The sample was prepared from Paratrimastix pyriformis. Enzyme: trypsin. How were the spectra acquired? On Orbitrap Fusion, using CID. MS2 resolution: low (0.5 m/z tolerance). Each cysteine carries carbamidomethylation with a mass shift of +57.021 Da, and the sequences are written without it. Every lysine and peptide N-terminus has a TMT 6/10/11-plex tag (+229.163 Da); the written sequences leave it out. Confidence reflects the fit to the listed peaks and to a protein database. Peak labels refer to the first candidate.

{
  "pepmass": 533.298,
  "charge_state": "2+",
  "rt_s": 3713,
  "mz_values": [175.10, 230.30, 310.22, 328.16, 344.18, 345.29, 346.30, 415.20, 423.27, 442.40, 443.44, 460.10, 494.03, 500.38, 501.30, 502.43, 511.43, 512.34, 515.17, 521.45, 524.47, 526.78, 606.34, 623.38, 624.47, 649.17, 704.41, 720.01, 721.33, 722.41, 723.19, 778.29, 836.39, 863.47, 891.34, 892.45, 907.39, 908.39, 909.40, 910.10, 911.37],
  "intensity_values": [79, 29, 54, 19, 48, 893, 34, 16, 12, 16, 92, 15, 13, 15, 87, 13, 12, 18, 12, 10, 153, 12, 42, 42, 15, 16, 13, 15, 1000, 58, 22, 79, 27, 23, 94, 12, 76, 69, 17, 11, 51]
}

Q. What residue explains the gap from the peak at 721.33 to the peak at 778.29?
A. The spacing of 56.96 matches glycine (G), whose residue mass is 57.02.

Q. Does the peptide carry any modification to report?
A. No.

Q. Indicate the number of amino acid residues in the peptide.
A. The peptide has 7 residues.

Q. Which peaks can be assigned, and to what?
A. 721.33 (b4) | 345.29 (y3) | 524.47 (prec-18^2+) | 891.34 (b6) | 443.44 (b2) | 175.10 (y1) | 778.29 (b5) | 344.18 (b1) | 623.38 (y5) | 863.47 (a6) | 624.47 (y5 13C) | 892.45 (b6 13C)

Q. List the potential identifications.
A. NVYDGIR, probability 0.99

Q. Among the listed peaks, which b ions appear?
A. b1, b2, b4, b5 and b6.